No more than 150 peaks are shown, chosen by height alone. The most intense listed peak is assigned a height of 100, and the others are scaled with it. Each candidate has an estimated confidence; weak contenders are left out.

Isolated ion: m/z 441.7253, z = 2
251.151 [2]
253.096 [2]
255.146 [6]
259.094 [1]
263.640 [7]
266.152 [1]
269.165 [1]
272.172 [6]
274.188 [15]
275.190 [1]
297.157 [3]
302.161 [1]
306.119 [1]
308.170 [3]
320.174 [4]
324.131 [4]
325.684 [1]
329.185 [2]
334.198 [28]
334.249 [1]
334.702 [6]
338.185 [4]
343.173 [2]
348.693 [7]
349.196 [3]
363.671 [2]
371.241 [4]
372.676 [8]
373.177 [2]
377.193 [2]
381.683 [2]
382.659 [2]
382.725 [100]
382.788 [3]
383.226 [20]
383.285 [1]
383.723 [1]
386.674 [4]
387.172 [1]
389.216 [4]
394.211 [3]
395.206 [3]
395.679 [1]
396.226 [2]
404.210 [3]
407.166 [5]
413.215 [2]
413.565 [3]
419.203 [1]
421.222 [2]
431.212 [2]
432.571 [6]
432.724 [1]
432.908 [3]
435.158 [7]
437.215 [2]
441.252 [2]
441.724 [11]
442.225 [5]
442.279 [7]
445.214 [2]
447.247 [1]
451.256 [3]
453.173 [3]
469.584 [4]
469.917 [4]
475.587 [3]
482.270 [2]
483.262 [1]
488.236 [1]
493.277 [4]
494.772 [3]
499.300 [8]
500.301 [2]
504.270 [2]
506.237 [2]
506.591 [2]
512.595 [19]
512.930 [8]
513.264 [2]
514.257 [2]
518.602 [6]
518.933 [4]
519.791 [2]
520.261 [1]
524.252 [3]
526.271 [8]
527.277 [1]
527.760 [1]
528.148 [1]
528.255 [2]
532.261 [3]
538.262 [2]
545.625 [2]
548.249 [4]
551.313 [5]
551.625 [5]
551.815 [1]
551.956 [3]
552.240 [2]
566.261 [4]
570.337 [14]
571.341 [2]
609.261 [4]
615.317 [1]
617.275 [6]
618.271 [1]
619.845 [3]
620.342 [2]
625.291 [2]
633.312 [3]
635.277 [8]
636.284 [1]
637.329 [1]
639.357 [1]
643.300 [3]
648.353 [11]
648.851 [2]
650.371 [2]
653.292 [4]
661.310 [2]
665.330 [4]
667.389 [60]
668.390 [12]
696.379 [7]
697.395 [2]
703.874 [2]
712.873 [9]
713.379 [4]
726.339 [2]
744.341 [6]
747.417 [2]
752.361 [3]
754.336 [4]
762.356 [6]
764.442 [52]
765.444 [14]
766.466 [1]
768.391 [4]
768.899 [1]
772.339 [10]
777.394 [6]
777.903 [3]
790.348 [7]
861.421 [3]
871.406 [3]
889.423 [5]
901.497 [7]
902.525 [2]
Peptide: GEGLHDVR [0.50]
Neutral mass: 881.436 Da
Fragment matches: y2 at 274.188, y3 at 389.216, y4 at 526.271, y4++ at 263.640, y5 at 639.357, y6 at 696.379, y6++ at 348.693, y7++ at 413.215, b6 at 609.261, y7-H2O++ at 404.210, precursor-H2O++ at 432.724, precursor++ at 441.724, y2 13C at 275.190, y6++ 13C at 349.196, precursor++ 13C at 442.225, y4 13C at 527.277

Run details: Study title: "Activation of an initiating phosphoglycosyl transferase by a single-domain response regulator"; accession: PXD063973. Species of origin: Myxococcus xanthus DK 1622. The study asks how the phosphorylated single-domain response regulator EpsW activates exopolysaccharide biosynthesis in Myxococcus xanthus. It compares whole-cell proteomes of an epsW deletion mutant and wild type, and uses MiniTurbo proximity labelling (mTurbo-EpsW versus an sfGFP-mTurbo control) in wild type, difE and difD difG mutant backgrounds to find EpsW interaction partners. Protein digestion was performed with trypsin. Fragmentation was carried out by HCD, with Orbitrap Exploris 480 as the instrument.